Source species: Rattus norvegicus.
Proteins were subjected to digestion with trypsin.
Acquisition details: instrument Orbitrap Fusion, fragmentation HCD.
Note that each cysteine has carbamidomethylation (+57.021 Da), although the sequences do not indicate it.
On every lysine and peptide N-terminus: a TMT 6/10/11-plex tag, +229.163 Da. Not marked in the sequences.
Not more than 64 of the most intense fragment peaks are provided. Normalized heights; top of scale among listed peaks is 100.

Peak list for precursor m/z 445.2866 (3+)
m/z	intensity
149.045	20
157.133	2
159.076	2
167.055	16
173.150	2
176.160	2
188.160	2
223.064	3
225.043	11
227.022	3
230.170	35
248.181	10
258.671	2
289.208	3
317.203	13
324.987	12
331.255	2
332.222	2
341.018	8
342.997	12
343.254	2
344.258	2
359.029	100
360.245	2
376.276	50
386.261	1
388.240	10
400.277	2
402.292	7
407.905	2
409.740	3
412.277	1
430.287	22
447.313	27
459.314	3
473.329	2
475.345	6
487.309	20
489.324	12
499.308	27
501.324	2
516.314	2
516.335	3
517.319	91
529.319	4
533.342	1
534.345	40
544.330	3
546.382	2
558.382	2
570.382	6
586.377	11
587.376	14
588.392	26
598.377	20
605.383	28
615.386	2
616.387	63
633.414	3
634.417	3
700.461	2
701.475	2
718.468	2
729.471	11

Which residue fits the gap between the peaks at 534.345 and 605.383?
The difference is 71.038, which corresponds to alanine (A), residue mass 71.037.

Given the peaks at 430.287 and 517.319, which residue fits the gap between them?
The residue matching the gap of 87.032 is serine (S), residue mass 87.032.

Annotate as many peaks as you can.
376.276 -> y1 +K; 447.313 -> y2 +A; 534.345 -> y3 +S; 605.383 -> y4 +A; 718.468 -> y5 +I; 317.203 -> b1 +S; 430.287 -> b2 +L; 517.319 -> b3 +S; 616.387 -> b4 +V; 729.471 -> b5 +I; 516.335 -> y3-H2O; 258.671 -> y3-H2O++; 587.376 -> y4-H2O; 700.461 -> y5-H2O; 412.277 -> b2-H2O; 499.308 -> b3-H2O; 598.377 -> b4-H2O; 289.208 -> a1; 402.292 -> a2; 489.324 -> a3; 588.392 -> a4; 701.475 -> a5; 159.076 -> internal AS; 230.170 -> intact tag

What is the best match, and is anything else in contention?
1) SLSVIASAK | 99%

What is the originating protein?
Metabotropic glycine receptor (Gpr158, D4A6L0), residues 902 to 910.

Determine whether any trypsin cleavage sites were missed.
There are none.

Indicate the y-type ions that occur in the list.
y1, y2, y3, y4 and y5.

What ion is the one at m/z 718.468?
m/z 718.468 is identified as y5, representing the last 5 residues (IASAK), charge 1+.